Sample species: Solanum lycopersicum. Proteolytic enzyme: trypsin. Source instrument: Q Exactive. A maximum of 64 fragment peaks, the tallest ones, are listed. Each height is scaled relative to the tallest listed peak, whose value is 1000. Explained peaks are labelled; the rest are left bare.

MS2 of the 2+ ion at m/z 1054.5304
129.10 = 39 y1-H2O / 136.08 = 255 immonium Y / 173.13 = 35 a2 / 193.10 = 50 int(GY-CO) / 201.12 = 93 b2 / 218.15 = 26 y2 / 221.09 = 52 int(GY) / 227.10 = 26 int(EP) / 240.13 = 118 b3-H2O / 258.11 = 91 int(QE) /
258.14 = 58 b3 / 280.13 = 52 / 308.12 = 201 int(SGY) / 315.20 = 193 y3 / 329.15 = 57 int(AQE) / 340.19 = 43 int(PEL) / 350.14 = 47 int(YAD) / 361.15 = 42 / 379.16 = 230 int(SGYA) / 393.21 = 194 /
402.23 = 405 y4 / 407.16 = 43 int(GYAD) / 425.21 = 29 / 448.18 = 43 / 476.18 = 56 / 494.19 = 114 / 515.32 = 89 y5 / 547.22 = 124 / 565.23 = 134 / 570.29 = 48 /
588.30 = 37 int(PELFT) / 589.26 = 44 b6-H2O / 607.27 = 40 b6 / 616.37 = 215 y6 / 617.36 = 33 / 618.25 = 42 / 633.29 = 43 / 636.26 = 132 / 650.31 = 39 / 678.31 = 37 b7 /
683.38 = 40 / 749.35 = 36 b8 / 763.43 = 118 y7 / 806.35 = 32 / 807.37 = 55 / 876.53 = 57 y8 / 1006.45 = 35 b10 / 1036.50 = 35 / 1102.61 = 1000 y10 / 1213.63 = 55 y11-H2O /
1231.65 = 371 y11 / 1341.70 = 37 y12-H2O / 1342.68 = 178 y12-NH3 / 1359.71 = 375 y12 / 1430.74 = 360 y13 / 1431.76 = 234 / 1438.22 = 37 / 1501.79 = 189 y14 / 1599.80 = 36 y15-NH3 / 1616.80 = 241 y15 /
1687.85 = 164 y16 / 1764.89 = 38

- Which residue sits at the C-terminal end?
  K = lysine.

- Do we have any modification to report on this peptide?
  No reportable modification.

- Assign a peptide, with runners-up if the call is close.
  {"ISGYADAAQEPELFTISPAK": "very strong, 99%"}

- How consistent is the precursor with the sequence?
  A theoretical m/z of 1054.5310 puts the error at -0.5 ppm.

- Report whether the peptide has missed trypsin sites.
  No, none.

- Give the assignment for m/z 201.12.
  m/z 201.12 is assigned as b2, that is, the first 2 residues (IS), charge 1+.